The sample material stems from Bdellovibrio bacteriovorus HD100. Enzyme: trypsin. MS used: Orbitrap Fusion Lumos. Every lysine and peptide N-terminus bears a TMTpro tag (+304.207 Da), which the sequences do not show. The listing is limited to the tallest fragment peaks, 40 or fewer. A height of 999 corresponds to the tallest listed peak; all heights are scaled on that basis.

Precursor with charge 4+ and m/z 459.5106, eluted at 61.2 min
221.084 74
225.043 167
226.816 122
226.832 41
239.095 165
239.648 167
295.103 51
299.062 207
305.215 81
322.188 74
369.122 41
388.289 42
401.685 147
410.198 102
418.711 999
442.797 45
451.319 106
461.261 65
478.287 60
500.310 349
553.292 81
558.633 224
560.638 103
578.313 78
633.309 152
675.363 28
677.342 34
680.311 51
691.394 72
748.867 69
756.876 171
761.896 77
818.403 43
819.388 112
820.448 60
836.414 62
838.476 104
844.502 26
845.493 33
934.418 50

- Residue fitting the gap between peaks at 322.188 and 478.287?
  Subtraction gives 156.099, which matches the residue mass of arginine (R) (156.101).

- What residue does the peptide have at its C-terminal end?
  It is arginine (R).

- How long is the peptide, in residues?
  Residues: 9.

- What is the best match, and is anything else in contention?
  FKDWGDRFR
Probability: 99%

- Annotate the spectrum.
  322.188 y2 +FR, 478.287 y3 +R, 239.648 y3 2+, 836.414 y6 +WGD, 418.711 y6 2+, 442.797 b2 2+ +FK, 500.310 b3 2+ +D, 461.261 y3-NH3, 633.309 y5-NH3, 818.403 y6-H2O, 819.388 y6-NH3, 410.198 y6-NH3 2+, 934.418 y7-NH3, 305.215 cleaved tag